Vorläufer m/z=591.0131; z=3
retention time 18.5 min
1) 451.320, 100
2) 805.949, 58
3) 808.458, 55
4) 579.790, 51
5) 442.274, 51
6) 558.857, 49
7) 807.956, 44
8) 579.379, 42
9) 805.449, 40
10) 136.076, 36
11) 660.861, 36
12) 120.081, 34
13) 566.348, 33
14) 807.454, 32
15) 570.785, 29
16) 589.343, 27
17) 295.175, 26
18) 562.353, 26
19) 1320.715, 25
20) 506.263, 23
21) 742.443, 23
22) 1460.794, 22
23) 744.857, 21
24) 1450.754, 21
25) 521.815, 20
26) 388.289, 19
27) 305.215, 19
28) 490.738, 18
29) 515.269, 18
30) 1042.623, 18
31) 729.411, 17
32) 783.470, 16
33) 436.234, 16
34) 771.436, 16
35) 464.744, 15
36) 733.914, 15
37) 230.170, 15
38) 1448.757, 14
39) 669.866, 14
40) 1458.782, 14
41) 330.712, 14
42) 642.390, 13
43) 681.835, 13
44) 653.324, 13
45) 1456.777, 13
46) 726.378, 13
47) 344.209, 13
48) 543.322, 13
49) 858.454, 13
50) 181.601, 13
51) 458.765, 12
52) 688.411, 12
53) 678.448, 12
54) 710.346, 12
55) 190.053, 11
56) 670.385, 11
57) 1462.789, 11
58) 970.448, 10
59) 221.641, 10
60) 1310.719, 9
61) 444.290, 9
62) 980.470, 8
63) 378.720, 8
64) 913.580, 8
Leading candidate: [TMTpro]-RPELIEYDK[TMTpro]
Confidence: confident, 99%
Alternatives: -
Calculated monoisotopic mass: 1770.0173 Da; Share of listed intensity explained: 26%; Bond coverage: 6 of 8; Protein: Alpha-actinin-4 (Actn4, P57780); Residues: 207-215; Order not shown by the fragments: P2-E3
Peaks accounted for:
mz,ion
451.320,y1
136.076,Imm-Y
660.861,b8 2+
566.348,y2
1320.715,b8
521.815,b6 2+
305.215,whole tag
1042.623,b6
729.411,y3
783.470,b4-NH3
344.209,b3 2+
858.454,y4
670.385,b3-NH3
1310.719,y8
913.580,b5

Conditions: Taxon: Mus musculus. Digestion: trypsin. Mass spectrometer: Orbitrap Eclipse. Fragmentation method: HCD.